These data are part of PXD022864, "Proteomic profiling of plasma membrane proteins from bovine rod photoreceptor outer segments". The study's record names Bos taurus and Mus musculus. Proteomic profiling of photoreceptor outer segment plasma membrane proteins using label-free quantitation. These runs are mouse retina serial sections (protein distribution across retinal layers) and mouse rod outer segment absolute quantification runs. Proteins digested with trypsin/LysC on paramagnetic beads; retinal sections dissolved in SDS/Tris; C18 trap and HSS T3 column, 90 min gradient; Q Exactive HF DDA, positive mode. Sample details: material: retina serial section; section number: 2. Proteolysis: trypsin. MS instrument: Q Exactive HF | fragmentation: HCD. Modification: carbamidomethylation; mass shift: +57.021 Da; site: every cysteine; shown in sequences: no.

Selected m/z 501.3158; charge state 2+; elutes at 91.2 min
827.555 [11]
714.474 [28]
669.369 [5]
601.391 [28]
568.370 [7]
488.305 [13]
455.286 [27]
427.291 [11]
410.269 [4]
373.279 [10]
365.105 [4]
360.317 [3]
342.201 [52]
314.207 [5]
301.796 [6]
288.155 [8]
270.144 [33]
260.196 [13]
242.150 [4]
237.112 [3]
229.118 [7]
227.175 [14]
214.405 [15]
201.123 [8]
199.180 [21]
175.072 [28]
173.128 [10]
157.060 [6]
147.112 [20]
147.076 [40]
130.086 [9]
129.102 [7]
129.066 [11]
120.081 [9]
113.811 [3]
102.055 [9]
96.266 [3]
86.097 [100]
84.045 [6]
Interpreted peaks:
86.097: immonium L/I
342.201: internal LLD
147.076: a2
270.144: b3-18
714.474: y6
175.072: b2
601.391: y5
455.286: internal LLLD
199.180: internal LL-28
147.112: y1
227.175: internal LL
488.305: y4
260.196: y2
827.555: y7
427.291: internal SLLL
373.279: y3
173.128: internal SL-28
130.086: y1-17
201.123: internal SL
288.155: b3
229.118: internal LD
129.102: y1-18
157.060: b2-18
314.207: internal SLL
Plausible peptides:
  SSLLLDLIK (almost certain, 99%)
Theoretical neutral mass: 1000.6168 Da; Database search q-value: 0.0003